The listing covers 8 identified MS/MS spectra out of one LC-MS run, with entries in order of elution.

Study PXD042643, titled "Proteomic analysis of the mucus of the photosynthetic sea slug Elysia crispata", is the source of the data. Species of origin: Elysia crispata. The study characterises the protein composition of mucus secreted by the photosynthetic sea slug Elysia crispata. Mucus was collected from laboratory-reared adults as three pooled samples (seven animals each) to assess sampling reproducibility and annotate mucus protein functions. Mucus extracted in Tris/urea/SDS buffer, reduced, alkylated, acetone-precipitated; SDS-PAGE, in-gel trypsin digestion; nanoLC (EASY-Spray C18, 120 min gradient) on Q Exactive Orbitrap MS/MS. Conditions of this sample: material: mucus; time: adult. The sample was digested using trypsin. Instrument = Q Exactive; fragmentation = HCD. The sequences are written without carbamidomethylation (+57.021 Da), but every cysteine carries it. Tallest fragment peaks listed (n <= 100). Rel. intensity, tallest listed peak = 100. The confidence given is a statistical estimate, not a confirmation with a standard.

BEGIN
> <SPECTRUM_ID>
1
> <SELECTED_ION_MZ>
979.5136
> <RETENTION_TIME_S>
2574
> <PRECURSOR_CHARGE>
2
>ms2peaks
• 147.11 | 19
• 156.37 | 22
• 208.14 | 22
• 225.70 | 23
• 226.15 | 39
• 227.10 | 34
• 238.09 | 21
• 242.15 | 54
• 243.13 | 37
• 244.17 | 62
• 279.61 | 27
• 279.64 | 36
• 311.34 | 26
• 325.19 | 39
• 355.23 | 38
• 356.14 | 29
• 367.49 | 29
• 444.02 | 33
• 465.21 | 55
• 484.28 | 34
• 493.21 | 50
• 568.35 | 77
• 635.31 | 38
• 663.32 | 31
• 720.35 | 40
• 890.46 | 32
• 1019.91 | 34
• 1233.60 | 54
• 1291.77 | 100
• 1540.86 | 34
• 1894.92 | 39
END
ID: QLLELQANSAAVESTGQAK (0.90)
Interpreted peaks: y(1) +K (147.11), y(7) (720.35), y(9) +AV (890.46), y(13) (1233.60), b(2) +QL (242.15), b(3) +L (355.23), b(4) +E (484.28)

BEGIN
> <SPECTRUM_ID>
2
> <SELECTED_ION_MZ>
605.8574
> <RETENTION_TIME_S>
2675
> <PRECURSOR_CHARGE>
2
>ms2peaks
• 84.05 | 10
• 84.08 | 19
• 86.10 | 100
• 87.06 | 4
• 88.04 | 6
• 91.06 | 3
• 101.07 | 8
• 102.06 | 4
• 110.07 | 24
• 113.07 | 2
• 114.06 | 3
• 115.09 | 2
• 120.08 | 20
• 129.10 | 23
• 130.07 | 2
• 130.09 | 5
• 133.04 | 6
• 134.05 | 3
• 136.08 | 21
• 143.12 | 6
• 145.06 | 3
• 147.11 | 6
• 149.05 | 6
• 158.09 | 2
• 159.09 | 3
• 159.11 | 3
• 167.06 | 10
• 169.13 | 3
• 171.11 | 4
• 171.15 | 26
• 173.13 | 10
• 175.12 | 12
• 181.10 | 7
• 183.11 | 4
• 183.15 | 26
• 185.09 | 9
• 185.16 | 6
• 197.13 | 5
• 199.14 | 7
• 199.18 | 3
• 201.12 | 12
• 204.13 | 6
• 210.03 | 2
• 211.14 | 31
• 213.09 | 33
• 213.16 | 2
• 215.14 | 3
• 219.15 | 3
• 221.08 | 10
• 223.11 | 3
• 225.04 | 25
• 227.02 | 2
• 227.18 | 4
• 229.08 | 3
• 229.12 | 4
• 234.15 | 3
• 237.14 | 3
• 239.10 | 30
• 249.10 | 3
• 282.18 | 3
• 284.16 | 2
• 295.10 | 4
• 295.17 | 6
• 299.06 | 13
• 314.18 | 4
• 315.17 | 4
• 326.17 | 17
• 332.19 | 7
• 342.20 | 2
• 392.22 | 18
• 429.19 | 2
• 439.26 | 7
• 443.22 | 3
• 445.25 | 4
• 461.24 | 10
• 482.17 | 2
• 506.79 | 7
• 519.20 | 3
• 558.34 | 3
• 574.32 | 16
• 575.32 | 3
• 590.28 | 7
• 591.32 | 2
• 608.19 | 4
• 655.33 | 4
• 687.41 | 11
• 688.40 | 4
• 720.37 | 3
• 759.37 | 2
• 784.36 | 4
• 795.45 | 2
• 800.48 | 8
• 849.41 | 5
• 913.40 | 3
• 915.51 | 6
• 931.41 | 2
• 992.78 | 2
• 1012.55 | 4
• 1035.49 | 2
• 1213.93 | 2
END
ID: VVPDILIEQGK (0.99)
Interpreted peaks: y(1) +K (147.11), y(2) +G (204.13), y(3) +Q (332.19), y(4) +E (461.24), y(5) +I (574.32), y(6) +L (687.41), y(7) +I (800.48), y(8) +D (915.51), y(9) +P (1012.55), y(9)(2+) (506.79), b(2) +VV (199.14), y(1)-H2O (129.10), y(1)-NH3 (130.09), y(3)-H2O (314.18), y(3)-NH3 (315.17), y(4)-H2O (443.22), a(2) (171.15), PDI internal (326.17), DIL internal (342.20), PDIL internal (439.26), imm E-H2O (84.05), imm K-NH3 (84.08), imm L/I (86.10), imm D (88.04), imm Q (101.07), imm E (102.06)

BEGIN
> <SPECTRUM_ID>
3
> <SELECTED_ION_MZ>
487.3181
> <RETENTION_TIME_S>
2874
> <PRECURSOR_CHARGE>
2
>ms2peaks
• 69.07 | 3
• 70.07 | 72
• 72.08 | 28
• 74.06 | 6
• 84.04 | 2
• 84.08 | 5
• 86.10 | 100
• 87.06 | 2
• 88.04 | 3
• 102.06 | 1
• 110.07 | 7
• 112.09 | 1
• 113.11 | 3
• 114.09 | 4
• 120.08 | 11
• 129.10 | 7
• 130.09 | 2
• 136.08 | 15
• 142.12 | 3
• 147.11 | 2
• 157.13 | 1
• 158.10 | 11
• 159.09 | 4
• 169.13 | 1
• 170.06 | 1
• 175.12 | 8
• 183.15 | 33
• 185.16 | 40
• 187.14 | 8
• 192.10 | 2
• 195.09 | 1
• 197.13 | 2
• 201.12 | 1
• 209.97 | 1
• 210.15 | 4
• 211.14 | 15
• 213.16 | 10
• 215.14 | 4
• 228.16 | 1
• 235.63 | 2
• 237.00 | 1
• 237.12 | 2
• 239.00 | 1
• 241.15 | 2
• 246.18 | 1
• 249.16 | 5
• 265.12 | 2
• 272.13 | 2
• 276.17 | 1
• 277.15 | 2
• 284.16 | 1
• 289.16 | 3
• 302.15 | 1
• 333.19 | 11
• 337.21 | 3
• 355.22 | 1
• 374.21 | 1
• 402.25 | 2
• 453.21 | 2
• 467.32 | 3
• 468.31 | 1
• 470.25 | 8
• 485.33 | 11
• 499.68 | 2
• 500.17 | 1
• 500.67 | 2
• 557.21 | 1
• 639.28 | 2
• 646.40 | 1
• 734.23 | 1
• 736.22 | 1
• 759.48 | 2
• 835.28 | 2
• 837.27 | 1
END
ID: ITLTSLVVK (0.98)
Interpreted peaks: y(1) +K (147.11), y(2) +V (246.18), b(2) +IT (215.14), y(1)-H2O (129.10), y(1)-NH3 (130.09), b(2)-H2O (197.13), a(2) (187.14), imm V (72.08), imm T (74.06), imm K-NH3 (84.08), imm L/I (86.10)

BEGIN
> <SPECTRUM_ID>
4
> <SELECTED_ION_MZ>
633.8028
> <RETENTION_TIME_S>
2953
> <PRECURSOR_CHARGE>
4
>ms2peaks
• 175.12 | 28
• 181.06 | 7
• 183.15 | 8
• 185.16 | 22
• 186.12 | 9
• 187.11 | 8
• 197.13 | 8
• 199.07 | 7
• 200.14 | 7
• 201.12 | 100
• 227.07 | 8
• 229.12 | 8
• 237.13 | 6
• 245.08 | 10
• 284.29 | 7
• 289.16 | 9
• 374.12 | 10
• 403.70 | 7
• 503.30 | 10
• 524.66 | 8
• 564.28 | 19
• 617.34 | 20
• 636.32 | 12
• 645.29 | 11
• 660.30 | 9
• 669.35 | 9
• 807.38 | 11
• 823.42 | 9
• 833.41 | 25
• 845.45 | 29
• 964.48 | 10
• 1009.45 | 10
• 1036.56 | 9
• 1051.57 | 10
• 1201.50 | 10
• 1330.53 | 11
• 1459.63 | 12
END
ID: DIEDEEDWIREKEPIASSTNR (0.90)
Interpreted peaks: y(1) +R (175.12), y(2) +N (289.16), y(5) +SST (564.28), y(8) +PIA (845.45), b(2) +DI (229.12), a(2) (201.12), EDE internal (374.12)

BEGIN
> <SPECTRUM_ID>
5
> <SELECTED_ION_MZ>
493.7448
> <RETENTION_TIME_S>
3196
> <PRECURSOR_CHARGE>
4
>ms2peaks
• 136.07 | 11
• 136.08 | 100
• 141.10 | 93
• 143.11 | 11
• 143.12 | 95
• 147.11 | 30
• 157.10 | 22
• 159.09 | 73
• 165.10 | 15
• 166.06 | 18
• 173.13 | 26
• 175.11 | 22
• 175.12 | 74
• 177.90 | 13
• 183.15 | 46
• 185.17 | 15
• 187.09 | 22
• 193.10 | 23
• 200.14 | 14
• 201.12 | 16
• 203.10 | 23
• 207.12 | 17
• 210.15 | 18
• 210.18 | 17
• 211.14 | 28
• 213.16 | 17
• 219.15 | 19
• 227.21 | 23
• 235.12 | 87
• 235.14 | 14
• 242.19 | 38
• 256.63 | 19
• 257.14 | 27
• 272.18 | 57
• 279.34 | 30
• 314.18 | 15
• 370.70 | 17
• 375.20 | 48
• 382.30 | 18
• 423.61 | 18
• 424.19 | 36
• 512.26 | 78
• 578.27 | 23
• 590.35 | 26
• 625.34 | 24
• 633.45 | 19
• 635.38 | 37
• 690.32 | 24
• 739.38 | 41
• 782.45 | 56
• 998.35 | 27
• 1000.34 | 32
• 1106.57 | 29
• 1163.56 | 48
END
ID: IWPHFQGYGFNLHAER (0.90)
Interpreted peaks: y(1) +R (175.12), y(3) +AE (375.20), y(4) +H (512.26), y(4)(2+) (256.63), y(5) +L (625.34), y(6) +N (739.38), y(10) (1163.56), a(2) (272.18), imm Y (136.08), imm W (159.09)

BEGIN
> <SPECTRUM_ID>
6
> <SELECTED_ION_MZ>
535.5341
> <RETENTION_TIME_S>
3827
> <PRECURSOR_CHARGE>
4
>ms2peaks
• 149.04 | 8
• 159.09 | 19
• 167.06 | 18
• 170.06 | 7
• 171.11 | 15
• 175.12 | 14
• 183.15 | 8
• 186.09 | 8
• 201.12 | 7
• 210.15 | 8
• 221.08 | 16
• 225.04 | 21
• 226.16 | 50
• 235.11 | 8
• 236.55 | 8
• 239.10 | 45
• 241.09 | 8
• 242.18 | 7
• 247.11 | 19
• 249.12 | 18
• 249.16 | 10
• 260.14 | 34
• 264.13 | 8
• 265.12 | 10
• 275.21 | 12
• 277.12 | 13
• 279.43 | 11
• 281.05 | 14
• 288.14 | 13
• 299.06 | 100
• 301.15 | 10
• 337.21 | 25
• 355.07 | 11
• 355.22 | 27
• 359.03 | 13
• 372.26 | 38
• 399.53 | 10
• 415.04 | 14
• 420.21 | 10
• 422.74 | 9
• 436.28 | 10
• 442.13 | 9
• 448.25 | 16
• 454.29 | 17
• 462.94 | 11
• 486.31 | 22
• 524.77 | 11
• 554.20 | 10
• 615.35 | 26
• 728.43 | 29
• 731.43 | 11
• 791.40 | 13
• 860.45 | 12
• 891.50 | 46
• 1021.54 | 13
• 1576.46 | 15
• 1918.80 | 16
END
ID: GITWGKDTLFEYLENPKK (0.90)
Interpreted peaks: y(2) +KK (275.21), y(3) +P (372.26), y(4) +N (486.31), y(5) +E (615.35), y(6) +L (728.43), y(7) +Y (891.50), b(2) +GI (171.11), GKD internal (301.15), imm W (159.09)

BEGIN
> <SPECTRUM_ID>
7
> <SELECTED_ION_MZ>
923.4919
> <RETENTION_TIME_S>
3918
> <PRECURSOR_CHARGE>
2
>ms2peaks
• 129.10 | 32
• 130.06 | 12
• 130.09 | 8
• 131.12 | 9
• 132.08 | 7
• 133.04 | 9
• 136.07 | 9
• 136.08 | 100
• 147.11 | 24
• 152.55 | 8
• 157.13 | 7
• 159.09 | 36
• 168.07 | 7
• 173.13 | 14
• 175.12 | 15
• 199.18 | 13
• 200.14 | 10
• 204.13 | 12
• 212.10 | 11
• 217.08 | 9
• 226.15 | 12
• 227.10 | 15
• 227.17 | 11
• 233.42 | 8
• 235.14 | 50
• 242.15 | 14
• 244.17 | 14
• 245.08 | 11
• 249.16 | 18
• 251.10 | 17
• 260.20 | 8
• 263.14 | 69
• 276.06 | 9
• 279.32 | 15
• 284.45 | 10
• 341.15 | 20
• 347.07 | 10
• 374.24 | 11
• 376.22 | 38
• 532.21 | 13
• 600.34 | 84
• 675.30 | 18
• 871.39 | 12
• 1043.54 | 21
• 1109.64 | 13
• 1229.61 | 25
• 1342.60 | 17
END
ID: YVLIQWTGEGVPENIK (0.99)
Interpreted peaks: y(1) +K (147.11), y(2) +I (260.20), y(3) +N (374.24), y(5) +PE (600.34), y(10) (1043.54), y(11) +W (1229.61), b(2) +YV (263.14), b(3) +L (376.22), y(1)-H2O (129.10), y(1)-NH3 (130.09), a(2) (235.14), LI-CO internal (199.18), PE internal (227.10), LI internal (227.17), IQ internal (242.15), PEN internal (341.15), imm Y (136.08), imm W (159.09)

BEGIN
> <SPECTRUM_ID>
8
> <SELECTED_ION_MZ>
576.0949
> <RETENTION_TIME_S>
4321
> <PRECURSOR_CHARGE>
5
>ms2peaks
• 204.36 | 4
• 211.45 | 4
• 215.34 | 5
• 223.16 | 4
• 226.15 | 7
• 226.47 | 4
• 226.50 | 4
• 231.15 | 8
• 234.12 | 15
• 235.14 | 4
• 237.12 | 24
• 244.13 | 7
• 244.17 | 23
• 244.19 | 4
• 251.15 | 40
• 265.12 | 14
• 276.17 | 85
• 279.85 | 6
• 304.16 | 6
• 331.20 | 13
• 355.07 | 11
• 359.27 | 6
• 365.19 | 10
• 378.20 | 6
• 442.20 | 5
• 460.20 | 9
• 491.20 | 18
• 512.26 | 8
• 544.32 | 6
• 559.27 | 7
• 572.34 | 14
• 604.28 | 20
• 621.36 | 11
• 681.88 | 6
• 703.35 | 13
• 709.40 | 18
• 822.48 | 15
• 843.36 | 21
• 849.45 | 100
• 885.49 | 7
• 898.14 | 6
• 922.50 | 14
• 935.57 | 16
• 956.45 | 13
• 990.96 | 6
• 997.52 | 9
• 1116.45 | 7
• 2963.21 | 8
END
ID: IHNFSEDIKDSEVYTYLLHQISPK (0.99)
Interpreted peaks: y(2) +PK (244.17), y(3) +S (331.20), y(5) +QI (572.34), y(6) +H (709.40), y(7) +L (822.48), y(8) +L (935.57), y(11)(2+) +YTY (681.88), b(2) +IH (251.15), b(3) +N (365.19), b(4) +F (512.26), b(7) +SED (843.36), b(8) +I (956.45), y(2)-H2O (226.15), a(2) (223.16), TYL internal (378.20), KDSE internal (460.20)